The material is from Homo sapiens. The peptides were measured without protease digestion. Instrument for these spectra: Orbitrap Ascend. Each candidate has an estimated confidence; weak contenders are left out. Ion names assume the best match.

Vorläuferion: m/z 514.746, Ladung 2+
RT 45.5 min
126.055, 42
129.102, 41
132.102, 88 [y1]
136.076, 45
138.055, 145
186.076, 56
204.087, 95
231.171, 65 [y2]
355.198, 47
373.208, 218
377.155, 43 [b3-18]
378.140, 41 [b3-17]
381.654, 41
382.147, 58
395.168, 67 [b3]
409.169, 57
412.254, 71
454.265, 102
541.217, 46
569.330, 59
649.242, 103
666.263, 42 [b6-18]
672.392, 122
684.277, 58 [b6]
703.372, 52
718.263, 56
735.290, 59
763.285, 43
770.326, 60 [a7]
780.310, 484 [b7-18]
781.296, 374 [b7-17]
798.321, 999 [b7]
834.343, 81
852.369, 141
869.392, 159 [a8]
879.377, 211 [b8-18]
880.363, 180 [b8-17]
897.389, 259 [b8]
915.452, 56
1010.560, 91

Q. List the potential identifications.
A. QEHMGTNVI
Posterior probability: 99%

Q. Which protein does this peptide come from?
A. Hepatocyte nuclear factor 4-alpha (HNF4A, P41235), residues 395 to 403.

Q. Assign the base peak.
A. The peak at m/z 798.321 comes from b7, that is, the first 7 residues (QEHMGTN), charge 1+.

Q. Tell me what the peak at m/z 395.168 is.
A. The ion b3 gives the peak at m/z 395.168; it corresponds to the first 3 residues (QEH), charge 1+.